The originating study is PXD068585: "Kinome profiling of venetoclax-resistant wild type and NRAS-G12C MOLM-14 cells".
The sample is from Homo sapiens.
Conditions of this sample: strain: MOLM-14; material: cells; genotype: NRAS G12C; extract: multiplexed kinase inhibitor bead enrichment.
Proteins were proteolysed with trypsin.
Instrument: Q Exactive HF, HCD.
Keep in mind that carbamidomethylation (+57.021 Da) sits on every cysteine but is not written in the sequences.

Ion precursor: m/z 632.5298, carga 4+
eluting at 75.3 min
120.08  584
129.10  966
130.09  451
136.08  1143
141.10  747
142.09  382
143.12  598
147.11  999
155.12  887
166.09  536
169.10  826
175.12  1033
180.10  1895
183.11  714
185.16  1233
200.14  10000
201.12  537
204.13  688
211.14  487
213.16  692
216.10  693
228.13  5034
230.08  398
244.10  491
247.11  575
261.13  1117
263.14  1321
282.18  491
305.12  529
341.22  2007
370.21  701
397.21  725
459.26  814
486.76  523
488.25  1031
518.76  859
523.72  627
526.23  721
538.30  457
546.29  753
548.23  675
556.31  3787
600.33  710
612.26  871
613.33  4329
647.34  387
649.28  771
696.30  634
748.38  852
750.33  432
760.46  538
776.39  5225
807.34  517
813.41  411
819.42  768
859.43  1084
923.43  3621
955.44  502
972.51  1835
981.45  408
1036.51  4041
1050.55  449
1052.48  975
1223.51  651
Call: DNGEFSHHDLAPALDTGTTEEDR
Confidence: probable
Formula: C104H155N31O43
Calculated monoisotopic mass: 2526.0895 Da
Mass error: +0.2 ppm
Backbone bonds with an ion: 8 of 22
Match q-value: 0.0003
From protein: Nuclear pore complex protein Nup107 (NUP107, P57740)
Species: Homo sapiens
Stretches of unproven order: D1-N2, G3-A11, P12-A13, L14-T16, E20-D22
Peak annotations: 175.12 y1+ | 612.26 b11++ | 649.28 y5+ | 548.23 y4+ | 1223.51 b11+ | 696.30 b13++ | 120.08 imm(F) | 807.34 y7+ | 750.33 y6+ | 230.08 b2+
Further peaks fit a co-eluting peptide: NILM[Oxidation]YGPPGTGK, 2+, precursor 632.32. Ions: 147.11 y1+ | 204.13 y2+ | 228.13 b2+ | 341.22 b3+ | 459.26 y5+ | 488.25 b4+ | 556.31 y6+ | 613.33 y7+ | 776.39 y8+ | 923.43 y9+ | 1036.51 y10+